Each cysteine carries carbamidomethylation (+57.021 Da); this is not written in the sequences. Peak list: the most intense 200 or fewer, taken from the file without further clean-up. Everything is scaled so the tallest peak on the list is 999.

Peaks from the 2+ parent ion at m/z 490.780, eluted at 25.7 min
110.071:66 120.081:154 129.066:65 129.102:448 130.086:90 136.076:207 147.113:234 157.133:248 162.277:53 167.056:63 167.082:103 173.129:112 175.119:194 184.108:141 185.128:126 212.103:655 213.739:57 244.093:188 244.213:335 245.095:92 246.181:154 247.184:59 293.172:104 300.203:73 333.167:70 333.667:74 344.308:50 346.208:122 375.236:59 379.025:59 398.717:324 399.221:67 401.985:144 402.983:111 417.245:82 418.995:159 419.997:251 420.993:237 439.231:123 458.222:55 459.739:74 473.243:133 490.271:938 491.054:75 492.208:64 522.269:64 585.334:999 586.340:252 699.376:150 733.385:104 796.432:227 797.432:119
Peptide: IAPNPAAAQK
Match confidence: 99%
Alternative assignments: -
Chemical formula: C43H73N13O13
Calculated mass: 979.5451 Da
Bonds covered: 6 of 9
Protein match: Protein kinase, putative (EHI_158590, C4M7G3)
Position in protein: 489-498
Taxon: Entamoeba histolytica
Neutral mass: 979.545 Da
Order taken from the database: I1-A2, P5-A6, A8-Q9
Fragment ions: 129.10 [y_1-H2O] | 130.09 [y_1-NH3] | 147.11 [y_1] | 157.13 [a_2] | 185.13 [b_2] | 293.17 [y_6(2+)] | 346.21 [y_3] | 398.72 [y_8(2+)] | 399.22 [y_8(2+) iso1] | 417.25 [y_4] | 439.23 [internal PAAAQ] | 522.27 [internal PNPAAA] | 585.33 [y_6] | 586.34 [y_6 iso1] | 699.38 [y_7] | 796.43 [y_8] | 797.43 [y_8 iso1]

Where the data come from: The biological source of the sample is Entamoeba histolytica HM-1:IMSS. Proteolytic enzyme: trypsin. Source instrument: Orbitrap Fusion Lumos.